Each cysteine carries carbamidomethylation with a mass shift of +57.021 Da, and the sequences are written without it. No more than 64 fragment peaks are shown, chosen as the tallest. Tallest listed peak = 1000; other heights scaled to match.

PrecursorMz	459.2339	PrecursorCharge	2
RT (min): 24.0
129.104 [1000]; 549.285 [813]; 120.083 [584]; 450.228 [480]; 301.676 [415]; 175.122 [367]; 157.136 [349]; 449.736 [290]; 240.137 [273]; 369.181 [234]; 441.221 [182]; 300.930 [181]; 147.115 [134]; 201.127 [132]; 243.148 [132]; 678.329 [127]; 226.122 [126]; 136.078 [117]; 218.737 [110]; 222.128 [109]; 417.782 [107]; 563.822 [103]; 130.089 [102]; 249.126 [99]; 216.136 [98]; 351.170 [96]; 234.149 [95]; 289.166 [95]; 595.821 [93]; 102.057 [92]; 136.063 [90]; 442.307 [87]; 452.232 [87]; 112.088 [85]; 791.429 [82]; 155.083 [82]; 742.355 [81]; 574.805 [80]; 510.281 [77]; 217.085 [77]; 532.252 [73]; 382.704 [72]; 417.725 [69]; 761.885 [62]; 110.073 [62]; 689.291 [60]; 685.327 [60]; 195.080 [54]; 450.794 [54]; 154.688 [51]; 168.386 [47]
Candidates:
#1 [-17.0265]-QKEPYNR, very strong
Formula: C40H60N12O13
Calculated mass: 916.4403 Da
Source protein: isochorismate synthase (RAK27_10685, A0AAW9JWX6)
Species: Carnobacterium maltaromaticum
Neutral mass: 916.453 Da
Stretches of unproven order: Q1-K2
Fragment matches:
129.104 [1000] ?; 549.285 [813] y4; 120.083 [584] ?; 450.228 [480] parent-18(2+); 301.676 [415] ?; 175.122 [367] y1; 157.136 [349] ?; 449.736 [290] ?; 240.137 [273] b2; 369.181 [234] b3; 441.221 [182] ?; 300.930 [181] ?; 147.115 [134] ?; 201.127 [132] ?; 243.148 [132] ?; 678.329 [127] y5; 226.122 [126] ?; 136.078 [117] Y immonium; 218.737 [110] ?; 222.128 [109] b2-18; 417.782 [107] ?; 563.822 [103] ?; 130.089 [102] ?; 249.126 [99] ?; 216.136 [98] ?; 351.170 [96] b3-18; 234.149 [95] ?; 289.166 [95] y2; 595.821 [93] ?; 102.057 [92] E immonium; 136.063 [90] ?; 442.307 [87] ?; 452.232 [87] y3; 112.088 [85] R-17 immonium; 791.429 [82] ?; 155.083 [82] ?; 742.355 [81] ?; 574.805 [80] ?; 510.281 [77] ?; 217.085 [77] ?; 532.252 [73] y4-17; 382.704 [72] ?; 417.725 [69] ?; 761.885 [62] ?; 110.073 [62] ?; 689.291 [60] ?; 685.327 [60] ?; 195.080 [54] ?; 450.794 [54] ?; 154.688 [51] ?; 168.386 [47] ?

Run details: Conditions of this sample: material: bacterial cells; medium: meat simulation medium; time: exponential growth phase. Proteins were proteolysed with trypsin. Instrument = Q Exactive HF-X; fragmentation = HCD.